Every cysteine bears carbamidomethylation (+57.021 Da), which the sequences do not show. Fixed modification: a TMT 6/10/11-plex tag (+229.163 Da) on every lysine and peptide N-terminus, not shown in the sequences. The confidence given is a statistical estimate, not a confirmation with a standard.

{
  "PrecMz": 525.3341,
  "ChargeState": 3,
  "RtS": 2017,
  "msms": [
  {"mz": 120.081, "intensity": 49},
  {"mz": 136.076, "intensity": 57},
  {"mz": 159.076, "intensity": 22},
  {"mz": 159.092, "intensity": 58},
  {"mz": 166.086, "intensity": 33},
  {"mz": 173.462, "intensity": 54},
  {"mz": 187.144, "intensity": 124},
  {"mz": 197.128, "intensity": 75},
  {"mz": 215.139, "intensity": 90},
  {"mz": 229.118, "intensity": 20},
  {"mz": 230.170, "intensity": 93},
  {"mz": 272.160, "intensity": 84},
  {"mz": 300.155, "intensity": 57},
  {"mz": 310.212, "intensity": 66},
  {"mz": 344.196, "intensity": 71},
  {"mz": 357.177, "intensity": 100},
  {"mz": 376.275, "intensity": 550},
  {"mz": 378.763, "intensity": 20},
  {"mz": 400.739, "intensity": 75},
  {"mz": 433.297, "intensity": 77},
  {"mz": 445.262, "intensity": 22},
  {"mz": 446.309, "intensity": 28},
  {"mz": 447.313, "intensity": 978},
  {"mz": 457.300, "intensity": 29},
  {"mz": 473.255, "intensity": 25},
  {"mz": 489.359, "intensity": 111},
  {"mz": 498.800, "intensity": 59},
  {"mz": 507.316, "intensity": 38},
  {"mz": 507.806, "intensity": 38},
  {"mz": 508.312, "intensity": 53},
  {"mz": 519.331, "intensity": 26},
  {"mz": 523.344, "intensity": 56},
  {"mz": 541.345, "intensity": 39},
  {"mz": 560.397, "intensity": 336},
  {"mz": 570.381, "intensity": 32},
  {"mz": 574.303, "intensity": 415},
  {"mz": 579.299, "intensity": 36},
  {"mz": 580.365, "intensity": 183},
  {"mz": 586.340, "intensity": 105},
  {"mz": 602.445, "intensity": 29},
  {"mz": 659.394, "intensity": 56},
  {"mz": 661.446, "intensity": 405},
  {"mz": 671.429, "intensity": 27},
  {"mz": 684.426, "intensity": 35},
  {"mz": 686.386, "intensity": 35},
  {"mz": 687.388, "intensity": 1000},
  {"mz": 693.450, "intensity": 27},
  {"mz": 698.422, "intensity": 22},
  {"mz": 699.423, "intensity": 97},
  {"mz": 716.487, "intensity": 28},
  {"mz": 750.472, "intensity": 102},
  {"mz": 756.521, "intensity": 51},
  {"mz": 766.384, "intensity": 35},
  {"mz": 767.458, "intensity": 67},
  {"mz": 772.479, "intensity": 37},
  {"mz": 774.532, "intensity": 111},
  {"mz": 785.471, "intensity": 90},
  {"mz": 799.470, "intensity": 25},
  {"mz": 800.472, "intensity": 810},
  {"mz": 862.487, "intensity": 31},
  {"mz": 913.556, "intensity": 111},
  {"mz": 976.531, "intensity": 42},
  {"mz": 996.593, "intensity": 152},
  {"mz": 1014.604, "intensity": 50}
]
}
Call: SAGELLLTLAK
Estimated confidence: high
Other possibilities: none
Modified residues: only the fixed ones
Mass error: -3.3 ppm
Matched intensity: 71%
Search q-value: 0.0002
Taxon: Homo sapiens
Precursor neutral mass: 1572.980 Da
Stretches of unproven order: S1-G3
Ion assignments: 187.144 int LT-CO; 197.128 int LT-H2O; 215.139 int LT; 230.170 intact tag; 300.155 int GEL; 376.275 y1; 378.763 y5-H2O 2+; 445.262 b3; 447.313 y2; 519.331 prec-H2O 3+; 560.397 y3; 574.303 b4; 659.394 a5; 661.446 y4; 687.388 b5; 756.521 y5-H2O; 772.479 a6; 774.532 y5; 800.472 b6; 913.556 b7; 996.593 b8-H2O; 1014.604 b8

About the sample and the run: The sample material stems from Homo sapiens. Experimental condition: material: sperm from semen; clinical group: normal. The protease used was trypsin. MS2 spectra: HCD, acquired on Orbitrap Fusion.